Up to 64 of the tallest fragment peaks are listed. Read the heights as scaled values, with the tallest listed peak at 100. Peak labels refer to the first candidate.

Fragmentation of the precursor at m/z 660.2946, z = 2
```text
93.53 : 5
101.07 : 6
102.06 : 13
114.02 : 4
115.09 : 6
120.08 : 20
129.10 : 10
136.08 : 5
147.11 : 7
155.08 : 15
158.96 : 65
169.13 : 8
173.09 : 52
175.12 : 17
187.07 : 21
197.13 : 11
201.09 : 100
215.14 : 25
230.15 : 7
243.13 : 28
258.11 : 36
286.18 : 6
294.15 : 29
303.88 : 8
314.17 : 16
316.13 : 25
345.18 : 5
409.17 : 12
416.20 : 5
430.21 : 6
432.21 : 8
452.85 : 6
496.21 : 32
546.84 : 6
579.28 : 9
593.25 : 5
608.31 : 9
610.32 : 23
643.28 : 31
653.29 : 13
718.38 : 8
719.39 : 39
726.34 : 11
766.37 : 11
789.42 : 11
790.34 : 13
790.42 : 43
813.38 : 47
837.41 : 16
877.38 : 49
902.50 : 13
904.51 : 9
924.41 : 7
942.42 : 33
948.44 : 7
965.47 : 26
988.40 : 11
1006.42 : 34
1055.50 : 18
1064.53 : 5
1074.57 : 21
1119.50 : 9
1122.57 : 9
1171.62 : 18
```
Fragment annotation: 147.11 (y1 +K), 294.15 (y2 +M[Oxidation]), 409.17 (y3 +D), 496.21 (y4 +S), 643.28 (y5 +F), 790.34 (y6 +F), 877.38 (y7 +S), 1006.42 (y8 +E), 1119.50 (y9 +I), 201.09 (b2 +AE), 314.17 (b3 +I), 129.10 (y1-H2O), 230.15 (y2-CH4SO), 345.18 (y3-CH4SO), 432.21 (y4-CH4SO), 579.28 (y5-CH4SO), 726.34 (y6-CH4SO), 813.38 (y7-CH4SO), 942.42 (y8-CH4SO), 988.40 (y8-H2O), 1055.50 (y9-CH4SO), 173.09 (a2), 286.18 (a3), 102.06 (immonium E), 120.08 (immonium F)
Likeliest peptide: AEIESFFSDM[Oxidation]K
How sure: confident, 99%
Elemental formula: C58H86N12O21S | Calculated monoisotopic mass: 1318.5751 Da | Error: -0.4 ppm | Share of listed intensity explained: 49% | From protein: Putative iron/lead transporter (NVIE_013460, A0A060HJ83) | Position in protein: 190-200 | Species: Nitrososphaera viennensis | Neutral mass: 1318.575 Da | Order taken from the database: A1-E2

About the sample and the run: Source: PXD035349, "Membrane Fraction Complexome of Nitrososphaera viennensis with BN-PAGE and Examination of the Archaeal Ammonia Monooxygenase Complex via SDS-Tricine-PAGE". Sample organism: Nitrososphaera viennensis EN76. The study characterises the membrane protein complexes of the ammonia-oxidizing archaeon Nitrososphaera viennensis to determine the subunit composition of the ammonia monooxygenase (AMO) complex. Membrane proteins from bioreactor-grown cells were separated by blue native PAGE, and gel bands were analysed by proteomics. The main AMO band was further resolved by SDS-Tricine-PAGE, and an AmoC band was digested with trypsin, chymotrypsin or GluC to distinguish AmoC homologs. Sample details: strain: EN76; material: membrane fraction; medium: freshwater medium with ammonium chloride and pyruvate; setting: continuous bioreactor culture; extract: n-dodecyl-beta-D-maltoside solubilised membrane proteins, gel bands. Protein cleavage by trypsin. MS/MS acquired on Q Exactive HF. Fragments with a clear isotope pattern were recalculated as singly charged ions.